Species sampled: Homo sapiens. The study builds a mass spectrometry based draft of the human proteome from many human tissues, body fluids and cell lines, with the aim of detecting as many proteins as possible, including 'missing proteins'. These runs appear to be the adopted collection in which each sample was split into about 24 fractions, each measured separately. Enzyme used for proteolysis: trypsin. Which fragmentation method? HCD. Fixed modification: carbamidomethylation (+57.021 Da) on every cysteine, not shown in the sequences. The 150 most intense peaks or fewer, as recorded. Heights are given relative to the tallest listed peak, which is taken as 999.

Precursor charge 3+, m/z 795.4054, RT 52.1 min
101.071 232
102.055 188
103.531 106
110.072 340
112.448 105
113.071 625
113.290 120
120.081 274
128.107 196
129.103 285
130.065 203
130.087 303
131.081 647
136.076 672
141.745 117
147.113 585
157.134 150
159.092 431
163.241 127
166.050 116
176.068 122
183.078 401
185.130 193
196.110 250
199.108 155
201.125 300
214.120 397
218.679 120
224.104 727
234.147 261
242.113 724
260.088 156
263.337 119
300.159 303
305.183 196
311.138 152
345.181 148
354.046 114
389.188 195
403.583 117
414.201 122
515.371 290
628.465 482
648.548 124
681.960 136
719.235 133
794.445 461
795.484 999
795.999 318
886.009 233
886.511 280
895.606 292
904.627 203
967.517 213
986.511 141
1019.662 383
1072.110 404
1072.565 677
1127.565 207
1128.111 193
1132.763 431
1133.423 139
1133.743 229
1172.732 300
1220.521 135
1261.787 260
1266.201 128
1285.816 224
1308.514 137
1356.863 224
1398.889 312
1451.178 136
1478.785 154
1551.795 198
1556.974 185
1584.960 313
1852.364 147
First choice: [Acetyl]-AQSDGIWGEHEIDYILLVRK [0.60]
Ions assigned: 101.071 [imm. Q], 102.055 [imm. E], 110.072 [imm. H], 129.103 [y1-H2O+], 130.087 [y1-NH3+], 136.076 [imm. Y], 147.113 [y1+], 159.092 [imm. W], 214.120 [a2+], 224.104 [b2-H2O+], 242.113 [b2+], 260.088 [internal SDG], 311.138 [b3-H2O+], 515.371 [y4+], 1127.565 [y19-NH3++]